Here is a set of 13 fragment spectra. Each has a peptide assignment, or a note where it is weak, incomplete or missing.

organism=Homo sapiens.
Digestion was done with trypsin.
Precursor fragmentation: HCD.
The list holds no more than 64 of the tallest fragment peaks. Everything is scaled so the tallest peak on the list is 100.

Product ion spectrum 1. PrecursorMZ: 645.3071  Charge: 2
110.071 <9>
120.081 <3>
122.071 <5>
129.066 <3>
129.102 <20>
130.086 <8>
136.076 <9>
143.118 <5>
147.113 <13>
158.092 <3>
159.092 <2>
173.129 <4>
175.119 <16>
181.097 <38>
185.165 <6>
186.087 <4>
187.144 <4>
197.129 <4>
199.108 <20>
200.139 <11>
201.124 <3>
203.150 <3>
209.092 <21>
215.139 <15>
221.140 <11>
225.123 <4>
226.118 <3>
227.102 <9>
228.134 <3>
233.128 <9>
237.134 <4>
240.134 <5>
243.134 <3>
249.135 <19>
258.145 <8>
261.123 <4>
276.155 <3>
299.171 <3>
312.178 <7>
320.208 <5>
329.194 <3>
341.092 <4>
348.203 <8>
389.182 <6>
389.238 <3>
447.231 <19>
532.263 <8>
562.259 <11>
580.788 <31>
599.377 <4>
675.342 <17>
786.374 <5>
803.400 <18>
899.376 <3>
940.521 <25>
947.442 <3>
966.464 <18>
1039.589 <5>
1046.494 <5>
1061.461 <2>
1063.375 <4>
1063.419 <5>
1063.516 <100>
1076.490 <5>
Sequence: (ac)-SPPYQLDSQGR - almost certain
From protein: Basal cell adhesion molecule (BCAM, P50895) | Residues the ladder does not order: S8-G10
Labelled peaks: 175.119 (y1); 447.231 (y4); 562.259 (y5); 675.342 (y6); 803.400 (y7); 966.464 (y8); 1063.516 (y9); 532.263 (y9++); 580.788 (y10++); 227.102 (b2); 158.092 (y1-NH3); 786.374 (y7-NH3); 1046.494 (y9-NH3); 209.092 (b2-H2O); 199.108 (a2); 186.087 (QG internal); 233.128 (PY-CO internal); 261.123 (PY internal); 389.182 (PYQ internal); 136.076 (Y immonium)

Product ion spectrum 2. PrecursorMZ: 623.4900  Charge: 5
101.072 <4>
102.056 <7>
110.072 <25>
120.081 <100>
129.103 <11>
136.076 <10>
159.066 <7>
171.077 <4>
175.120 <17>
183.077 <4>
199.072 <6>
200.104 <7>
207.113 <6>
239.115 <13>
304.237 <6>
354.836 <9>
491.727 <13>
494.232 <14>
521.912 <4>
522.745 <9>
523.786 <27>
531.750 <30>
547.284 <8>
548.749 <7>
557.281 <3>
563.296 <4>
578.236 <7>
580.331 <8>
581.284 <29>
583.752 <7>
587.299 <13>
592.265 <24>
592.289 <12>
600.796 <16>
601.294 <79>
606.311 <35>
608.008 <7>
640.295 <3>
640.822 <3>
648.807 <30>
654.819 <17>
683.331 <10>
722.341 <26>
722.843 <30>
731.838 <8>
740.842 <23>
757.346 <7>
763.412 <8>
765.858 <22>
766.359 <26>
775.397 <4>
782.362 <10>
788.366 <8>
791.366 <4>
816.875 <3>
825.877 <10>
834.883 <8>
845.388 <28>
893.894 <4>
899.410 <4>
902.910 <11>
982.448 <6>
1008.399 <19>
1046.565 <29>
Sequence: HTM(ox)HVGRGGDVFGDTSFLSNHGGSSGSTHR - highly likely
From protein: Cdc42 effector protein 1 (CDC42EP1, Q00587) | Residues the ladder does not order: H1-T2, M3-T15, G23-S25, G26-H29
Labelled peaks: 175.120 (y1); 557.281 (y5); 788.366 (y8); 845.388 (y9); 982.448 (y10); 491.727 (y10++); 548.749 (y11++); 592.265 (y12++); 648.807 (y13++); 722.341 (y14++); 765.858 (y15++); 239.115 (b2); 583.752 (y12-NH3++); 640.295 (y13-NH3++); 757.346 (y15-NH3++); 893.894 (y18-NH3++); 110.072 (H immonium); 120.081 (F immonium); 722.843 (y14++ M+1); 766.359 (y15++ M+1)

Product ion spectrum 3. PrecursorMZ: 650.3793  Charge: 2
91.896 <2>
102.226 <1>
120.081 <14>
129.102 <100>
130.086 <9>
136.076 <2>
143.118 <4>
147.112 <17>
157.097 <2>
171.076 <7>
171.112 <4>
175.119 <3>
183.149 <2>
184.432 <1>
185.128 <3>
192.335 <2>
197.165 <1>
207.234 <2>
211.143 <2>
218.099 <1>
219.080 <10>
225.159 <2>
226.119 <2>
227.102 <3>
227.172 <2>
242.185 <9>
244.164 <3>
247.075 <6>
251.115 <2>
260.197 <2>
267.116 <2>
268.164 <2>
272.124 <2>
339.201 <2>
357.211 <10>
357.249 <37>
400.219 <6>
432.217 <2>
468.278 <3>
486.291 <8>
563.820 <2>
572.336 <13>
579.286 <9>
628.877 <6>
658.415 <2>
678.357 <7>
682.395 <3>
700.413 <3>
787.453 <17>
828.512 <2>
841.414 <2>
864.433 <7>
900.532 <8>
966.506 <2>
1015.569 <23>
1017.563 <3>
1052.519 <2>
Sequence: (carb)-LKDISTLEPLK - about even; else (carb)-IKDLSTIEPLK - about even
Labelled peaks, assuming the first: 147.112 (y1); 260.197 (y2); 357.249 (y3); 486.291 (y4); 787.453 (y7); 900.532 (y8); 1015.569 (y9); 572.336 (y10++); 157.097 (b1); 400.219 (b3); 130.086 (y1-NH3); 242.185 (y2-H2O); 468.278 (y4-H2O); 563.820 (y10-NH3++); 268.164 (b2-NH3); 129.102 (a1); 183.149 (PL-CO internal); 211.143 (PL internal); 227.102 (EP internal); 357.211 (KDI internal)
Probable co-eluting peptide: DMSTWVFGAER, charge 2, m/z 649.80; its peaks: 175.119 (y1); 247.075 (b2); 432.217 (y4); 579.286 (y5); 678.357 (y6); 864.433 (y7); 1052.519 (y9)

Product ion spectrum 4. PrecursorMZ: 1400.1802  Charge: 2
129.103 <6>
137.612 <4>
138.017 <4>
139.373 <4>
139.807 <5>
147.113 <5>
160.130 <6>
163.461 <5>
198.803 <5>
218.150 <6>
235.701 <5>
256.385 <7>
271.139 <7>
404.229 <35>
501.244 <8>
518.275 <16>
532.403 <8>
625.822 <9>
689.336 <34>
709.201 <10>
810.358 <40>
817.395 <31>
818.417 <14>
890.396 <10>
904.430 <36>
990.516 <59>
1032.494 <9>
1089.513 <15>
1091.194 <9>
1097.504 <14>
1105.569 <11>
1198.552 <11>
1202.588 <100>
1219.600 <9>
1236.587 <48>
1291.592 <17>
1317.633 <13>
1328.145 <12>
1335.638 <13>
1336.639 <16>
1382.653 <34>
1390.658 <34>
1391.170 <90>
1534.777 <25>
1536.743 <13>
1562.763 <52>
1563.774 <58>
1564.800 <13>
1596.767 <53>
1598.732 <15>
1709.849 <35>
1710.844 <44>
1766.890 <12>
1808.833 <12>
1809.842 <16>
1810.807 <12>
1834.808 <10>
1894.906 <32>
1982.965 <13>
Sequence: SGPFGQIFRPDNFVFGQSGAGNNWAK as its M+1 isotope - highly likely
Residues the ladder does not order: S1-R9, P10-D11, N12-F13, G19-A20, G21-N22
Labelled peaks: 147.113 (y1); 218.150 (y2); 404.229 (y3); 518.275 (y4); 689.336 (y6); 817.395 (y8); 904.430 (y9); 1032.494 (y10); 1089.513 (y11); 1236.587 (y12); 1335.638 (y13); 1596.767 (y15); 1808.833 (y17); 990.516 (b9); 1202.588 (b11); 1562.763 (b14); 1709.849 (b15); 1766.890 (b16); 1894.906 (b17); 129.103 (y1-H2O); 501.244 (y4-NH3); 1317.633 (y13-H2O); 1534.777 (a14); 1390.658 (parent-H2O++); 1391.170 (parent-NH3++); 1336.639 (y13 M+1); 1563.774 (b14 M+1); 1710.844 (b15 M+1); 1809.842 (y17 M+1)

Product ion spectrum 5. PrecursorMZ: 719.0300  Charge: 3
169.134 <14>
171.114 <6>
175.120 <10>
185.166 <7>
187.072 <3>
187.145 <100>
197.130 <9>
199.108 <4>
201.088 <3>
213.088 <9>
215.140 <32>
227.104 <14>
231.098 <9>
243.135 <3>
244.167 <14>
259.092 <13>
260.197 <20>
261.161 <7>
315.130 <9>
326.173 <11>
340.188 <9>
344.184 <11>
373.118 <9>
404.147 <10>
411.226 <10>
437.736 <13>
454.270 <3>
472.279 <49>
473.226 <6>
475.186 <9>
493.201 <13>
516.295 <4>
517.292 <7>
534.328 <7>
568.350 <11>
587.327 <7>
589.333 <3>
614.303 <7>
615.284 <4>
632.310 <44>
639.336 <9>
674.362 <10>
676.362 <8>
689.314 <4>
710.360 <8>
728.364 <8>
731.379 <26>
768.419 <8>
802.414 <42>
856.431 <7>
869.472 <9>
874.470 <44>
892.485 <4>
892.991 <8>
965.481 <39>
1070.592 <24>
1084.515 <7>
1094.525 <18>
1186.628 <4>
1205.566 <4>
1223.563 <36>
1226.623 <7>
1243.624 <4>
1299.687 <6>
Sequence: IFQISKTIEEYAVC(cam)PDLK as its M+1 isotope - more likely than not; else IFQ(deam)ISKTIEEYAVC(cam)PDLK - less likely
From protein: Phosphoglucomutase-1 (PGM1, P36871)
Labelled peaks, assuming the first: 260.197 (y2); 472.279 (y4); 632.310 (y5); 731.379 (y6); 802.414 (y7); 965.481 (y8); 1094.525 (y9); 1223.563 (y10); 261.161 (b2); 589.333 (b5); 454.270 (y4-H2O); 614.303 (y5-H2O); 615.284 (y5-NH3); 1205.566 (y10-H2O); 326.173 (PDL internal); 344.184 (TIE internal); 373.118 (C(cam)PD internal); 473.226 (TIEE internal)

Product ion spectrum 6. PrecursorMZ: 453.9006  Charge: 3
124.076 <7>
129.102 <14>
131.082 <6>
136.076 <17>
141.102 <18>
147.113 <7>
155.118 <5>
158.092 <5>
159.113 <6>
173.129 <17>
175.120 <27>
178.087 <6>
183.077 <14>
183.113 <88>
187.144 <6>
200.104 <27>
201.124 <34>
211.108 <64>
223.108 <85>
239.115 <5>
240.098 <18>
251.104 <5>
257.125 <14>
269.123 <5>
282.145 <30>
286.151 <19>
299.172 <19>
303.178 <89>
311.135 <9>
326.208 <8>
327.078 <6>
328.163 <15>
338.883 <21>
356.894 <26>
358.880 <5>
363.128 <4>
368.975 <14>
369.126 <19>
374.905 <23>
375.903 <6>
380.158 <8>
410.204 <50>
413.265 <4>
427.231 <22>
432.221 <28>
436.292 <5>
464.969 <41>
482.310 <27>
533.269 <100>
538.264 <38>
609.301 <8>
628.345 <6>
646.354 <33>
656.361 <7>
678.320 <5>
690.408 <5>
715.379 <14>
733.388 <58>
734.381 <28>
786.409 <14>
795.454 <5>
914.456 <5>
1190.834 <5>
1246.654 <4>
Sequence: (ac)-SVAQQASLTEQR - almost certain
From protein: Rap1 GTPase-GDP dissociation stimulator 1 (RAP1GDS1, P52306) | Residues the ladder does not order: S1-A6
Labelled peaks: 175.120 (y1); 303.178 (y2); 432.221 (y3); 533.269 (y4); 646.354 (y5); 733.388 (y6); 158.092 (y1-NH3); 286.151 (y2-NH3); 628.345 (y5-H2O); 715.379 (y6-H2O); 786.409 (y7-H2O); 211.108 (b2-H2O); 282.145 (b3-H2O); 410.204 (b4-H2O); 538.264 (b5-H2O); 609.301 (b6-H2O); 201.124 (a2); 200.104 (AQ internal); 257.125 (QQ internal); 299.172 (VAQ internal); 328.163 (AQQ internal); 427.231 (VAQQ internal)

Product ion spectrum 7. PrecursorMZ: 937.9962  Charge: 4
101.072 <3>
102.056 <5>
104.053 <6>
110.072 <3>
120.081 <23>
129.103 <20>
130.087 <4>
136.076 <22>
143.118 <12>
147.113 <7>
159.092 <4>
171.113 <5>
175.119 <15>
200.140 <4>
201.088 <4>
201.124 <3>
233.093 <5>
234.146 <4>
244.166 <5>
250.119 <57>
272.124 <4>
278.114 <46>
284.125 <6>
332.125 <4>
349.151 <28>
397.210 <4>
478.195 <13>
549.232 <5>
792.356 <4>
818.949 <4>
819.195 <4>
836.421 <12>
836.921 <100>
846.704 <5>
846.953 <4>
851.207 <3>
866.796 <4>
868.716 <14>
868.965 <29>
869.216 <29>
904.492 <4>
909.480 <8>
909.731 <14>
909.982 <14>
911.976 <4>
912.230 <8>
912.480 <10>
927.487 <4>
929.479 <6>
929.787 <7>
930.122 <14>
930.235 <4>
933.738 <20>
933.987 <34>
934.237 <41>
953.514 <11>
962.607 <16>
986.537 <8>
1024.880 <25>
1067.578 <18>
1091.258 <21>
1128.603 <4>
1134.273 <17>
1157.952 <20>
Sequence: NYAEAKDVFLGMFLYEYARRHPDYSVVLLLR - highly likely
From protein: Albumin (ALB, P02768) | Residues the ladder does not order: G11-D23, Y24-L30
Labelled peaks: 175.119 (y1); 962.607 (y8); 866.796 (y21+++); 904.492 (y22+++); 953.514 (y23+++); 986.537 (y24+++); 1024.880 (y25+++); 1067.578 (y26+++); 1091.258 (y27+++); 1134.273 (y28+++); 1157.952 (y29+++); 868.716 (y29++++); 909.480 (y30++++); 278.114 (b2); 349.151 (b3); 478.195 (b4); 549.232 (b5); 792.356 (b7); 929.787 (b23+++); 332.125 (b3-NH3); 250.119 (a2); 933.738 (parent-NH3++++); 143.118 (LG-CO internal); 171.113 (LG internal); 200.140 (AK internal); 201.088 (AE internal); 272.124 (AEA internal); 102.056 (E immonium); 104.053 (M immonium); 110.072 (H immonium); 120.081 (F immonium); 136.076 (Y immonium); 868.965 (y29++++ M+1); 869.216 (y29++++ M+2); 909.731 (y30++++ M+1); 909.982 (y30++++ M+2); 930.122 (b23+++ M+1); 933.987 (parent-NH3++++ M+1); 934.237 (parent-NH3++++ M+2)

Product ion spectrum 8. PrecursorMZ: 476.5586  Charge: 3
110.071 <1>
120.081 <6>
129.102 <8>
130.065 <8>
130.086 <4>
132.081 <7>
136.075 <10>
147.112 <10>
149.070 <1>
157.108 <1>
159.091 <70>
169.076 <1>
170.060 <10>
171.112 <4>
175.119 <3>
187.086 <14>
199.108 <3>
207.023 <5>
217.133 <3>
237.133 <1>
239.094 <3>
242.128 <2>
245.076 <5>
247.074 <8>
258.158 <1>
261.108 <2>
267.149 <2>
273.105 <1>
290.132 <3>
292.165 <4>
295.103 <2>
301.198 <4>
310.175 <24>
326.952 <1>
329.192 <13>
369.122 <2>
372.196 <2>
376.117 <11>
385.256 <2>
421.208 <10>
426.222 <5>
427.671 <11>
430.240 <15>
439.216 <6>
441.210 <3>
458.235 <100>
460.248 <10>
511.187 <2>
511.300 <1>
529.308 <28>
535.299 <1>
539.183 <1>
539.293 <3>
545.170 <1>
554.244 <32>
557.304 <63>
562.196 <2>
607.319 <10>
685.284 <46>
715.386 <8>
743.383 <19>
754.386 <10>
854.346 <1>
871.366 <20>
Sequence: RTAEVWMDEYK - almost certain
Residues the ladder does not order: R1-T2
Labelled peaks: 147.112 (y1); 310.175 (y2); 439.216 (y3); 554.244 (y4); 685.284 (y5); 871.366 (y6); 258.158 (b2); 329.192 (b3); 458.235 (b4); 557.304 (b5); 743.383 (b6); 372.196 (b6++); 129.102 (y1-H2O); 130.086 (y1-NH3); 292.165 (y2-H2O); 421.208 (y3-H2O); 427.671 (y6-NH3++); 441.210 (b4-NH3); 539.293 (b5-H2O); 301.198 (a3); 430.240 (a4); 529.308 (a5); 715.386 (a6); 245.076 (DE internal); 247.074 (MD internal); 376.117 (MDE internal); 539.183 (MDEY internal); 562.196 (WMDE internal); 136.075 (Y immonium); 159.091 (W immonium)

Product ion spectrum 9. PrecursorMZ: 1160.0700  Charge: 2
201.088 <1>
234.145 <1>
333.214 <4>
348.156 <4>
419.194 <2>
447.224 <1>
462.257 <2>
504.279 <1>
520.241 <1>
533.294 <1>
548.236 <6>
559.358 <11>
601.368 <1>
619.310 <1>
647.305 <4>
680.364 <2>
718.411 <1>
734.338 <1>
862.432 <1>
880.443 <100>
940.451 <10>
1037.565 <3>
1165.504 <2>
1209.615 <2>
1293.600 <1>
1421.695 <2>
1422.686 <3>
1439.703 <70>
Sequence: (ac)-NYYKLRTEGDGVYTLNNEK - about even
Labelled peaks: 1421.695 (b12-NH3)

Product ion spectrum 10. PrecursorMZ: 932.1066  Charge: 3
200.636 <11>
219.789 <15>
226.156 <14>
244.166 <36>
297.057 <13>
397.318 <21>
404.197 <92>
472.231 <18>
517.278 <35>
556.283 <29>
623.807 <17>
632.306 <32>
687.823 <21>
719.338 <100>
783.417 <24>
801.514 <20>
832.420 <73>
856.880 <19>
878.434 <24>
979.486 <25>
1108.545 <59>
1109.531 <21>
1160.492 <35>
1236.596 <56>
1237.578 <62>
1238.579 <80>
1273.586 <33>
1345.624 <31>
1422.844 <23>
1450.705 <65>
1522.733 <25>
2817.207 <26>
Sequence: AIHYALNC(cam)C(cam)GLAGGVEQ(deam)FISDIC(cam)PK - almost certain
From protein: CD9 antigen (CD9, P21926) | Residues the ladder does not order: A1-A5, L6-N7, C9-G10, G13-V15, P24-K25
Labelled peaks: 244.166 (y2); 404.197 (y3); 517.278 (y4); 632.306 (y5); 719.338 (y6); 832.420 (y7); 979.486 (y8); 1108.545 (y9); 1237.578 (y10); 1450.705 (y13); 556.283 (b5); 783.417 (b7); 472.231 (b8++); 1160.492 (b10); 1273.586 (b11); 226.156 (y2-H2O); 1238.579 (y10 M+1)

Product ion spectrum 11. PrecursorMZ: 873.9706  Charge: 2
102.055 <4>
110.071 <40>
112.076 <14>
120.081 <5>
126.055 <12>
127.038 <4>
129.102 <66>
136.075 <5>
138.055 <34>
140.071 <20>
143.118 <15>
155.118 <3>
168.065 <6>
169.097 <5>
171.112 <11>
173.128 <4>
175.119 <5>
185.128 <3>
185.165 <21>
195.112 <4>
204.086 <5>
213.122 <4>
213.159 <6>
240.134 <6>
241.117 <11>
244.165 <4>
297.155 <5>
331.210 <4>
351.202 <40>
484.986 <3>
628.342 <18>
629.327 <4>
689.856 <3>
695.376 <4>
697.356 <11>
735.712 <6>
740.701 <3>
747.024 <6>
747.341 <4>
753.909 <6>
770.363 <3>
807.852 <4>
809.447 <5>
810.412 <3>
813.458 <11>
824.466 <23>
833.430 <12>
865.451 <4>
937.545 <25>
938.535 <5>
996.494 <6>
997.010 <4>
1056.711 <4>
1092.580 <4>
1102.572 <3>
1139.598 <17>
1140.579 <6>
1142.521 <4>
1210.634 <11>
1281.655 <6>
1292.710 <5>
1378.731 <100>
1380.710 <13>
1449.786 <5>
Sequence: (ac)-PTKPAASDLPVPAEGVR - almost certain
From protein: Caldesmon (CALD1, Q05682) | Residues the ladder does not order: P10-V11, P12-E14, G15-V16
Labelled peaks: 175.119 (y1); 331.210 (y3); 628.342 (y6); 824.466 (y8); 937.545 (y9); 1139.598 (y11); 1210.634 (y12); 1281.655 (y13); 1378.731 (y14); 753.909 (y15++); 140.071 (b1); 241.117 (b2); 695.376 (b7); 810.412 (b8); 351.202 (b3-H2O); 1102.572 (b11-NH3); 112.076 (a1); 213.122 (a2); 865.451 (parent-NH3++); 169.097 (PA internal); 240.134 (PAA internal); 102.055 (E immonium)

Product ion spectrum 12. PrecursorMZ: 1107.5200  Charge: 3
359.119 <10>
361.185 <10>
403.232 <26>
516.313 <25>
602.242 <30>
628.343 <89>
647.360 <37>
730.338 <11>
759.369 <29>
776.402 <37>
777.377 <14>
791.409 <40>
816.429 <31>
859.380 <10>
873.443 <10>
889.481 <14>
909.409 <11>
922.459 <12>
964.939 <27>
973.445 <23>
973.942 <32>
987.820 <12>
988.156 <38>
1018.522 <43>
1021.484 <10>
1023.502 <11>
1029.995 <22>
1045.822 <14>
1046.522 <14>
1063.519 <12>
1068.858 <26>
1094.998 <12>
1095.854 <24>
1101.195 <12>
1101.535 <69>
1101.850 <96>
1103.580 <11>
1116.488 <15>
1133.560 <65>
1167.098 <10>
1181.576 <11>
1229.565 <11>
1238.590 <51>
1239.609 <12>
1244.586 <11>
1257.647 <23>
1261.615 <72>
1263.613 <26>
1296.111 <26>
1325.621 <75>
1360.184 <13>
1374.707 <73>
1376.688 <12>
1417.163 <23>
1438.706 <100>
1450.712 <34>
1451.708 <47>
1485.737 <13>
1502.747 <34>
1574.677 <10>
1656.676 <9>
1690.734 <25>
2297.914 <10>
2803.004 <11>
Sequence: DAGDKDKEQELSEEDKQLQDELEMLVER as its M+1 isotope - more likely than not; else DAGDKDKEQELSEEDKQ(deam)LQDELEMLVER - less likely
From protein: 26S proteasome non-ATPase regulatory subunit 2 (PSMD2, Q13200)
Labelled peaks, assuming the first: 403.232 (y3); 516.313 (y4); 647.360 (y5); 776.402 (y6); 889.481 (y7); 1018.522 (y8); 1133.560 (y9); 1261.615 (y10); 1374.707 (y11); 1502.747 (y12); 873.443 (y14++); 1417.163 (y23++); 359.119 (b4); 602.242 (b6); 730.338 (b7); 859.380 (b8); 1116.488 (b10); 1229.565 (b11); 1574.677 (b14); 909.409 (b16++); 973.445 (b17++); 1029.995 (b18++); 759.369 (y6-NH3); 1244.586 (y10-NH3); 1485.737 (y12-NH3); 964.939 (b17-NH3++); 1021.484 (b18-NH3++); 1101.195 (parent-H2O+++); 973.942 (b17++ M+1); 1101.535 (parent-H2O+++ M+1)

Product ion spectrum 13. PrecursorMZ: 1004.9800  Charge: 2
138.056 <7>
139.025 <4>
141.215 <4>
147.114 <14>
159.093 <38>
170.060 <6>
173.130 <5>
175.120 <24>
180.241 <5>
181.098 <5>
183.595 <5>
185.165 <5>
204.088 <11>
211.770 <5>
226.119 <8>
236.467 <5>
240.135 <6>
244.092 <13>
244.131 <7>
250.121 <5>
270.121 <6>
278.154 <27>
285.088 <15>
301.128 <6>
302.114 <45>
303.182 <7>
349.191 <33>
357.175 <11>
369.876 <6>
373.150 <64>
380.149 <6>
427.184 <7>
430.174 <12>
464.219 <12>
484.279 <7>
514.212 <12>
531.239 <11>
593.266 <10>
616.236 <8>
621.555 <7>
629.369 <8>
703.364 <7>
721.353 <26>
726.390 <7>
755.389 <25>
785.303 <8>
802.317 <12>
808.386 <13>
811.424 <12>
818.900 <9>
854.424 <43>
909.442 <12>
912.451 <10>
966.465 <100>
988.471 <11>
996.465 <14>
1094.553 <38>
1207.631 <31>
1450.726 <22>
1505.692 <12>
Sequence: WDAWNELKGTSKEDAMK - almost certain
From protein: Acyl-CoA-binding protein (DBI, P07108) | Residues the ladder does not order: W1-D2, N5-E6
Labelled peaks: 147.114 (y1); 278.154 (y2); 349.191 (y3); 464.219 (y4); 593.266 (y5); 721.353 (y6); 808.386 (y7); 909.442 (y8); 966.465 (y9); 1094.553 (y10); 1207.631 (y11); 1450.726 (y13); 818.900 (y14++); 854.424 (y15++); 302.114 (b2); 373.150 (b3); 802.317 (b6); 785.303 (b6-NH3); 996.465 (parent-NH3++); 244.092 (NE internal); 301.128 (WN internal); 357.175 (NEL internal); 430.174 (WNE internal); 159.093 (W immonium)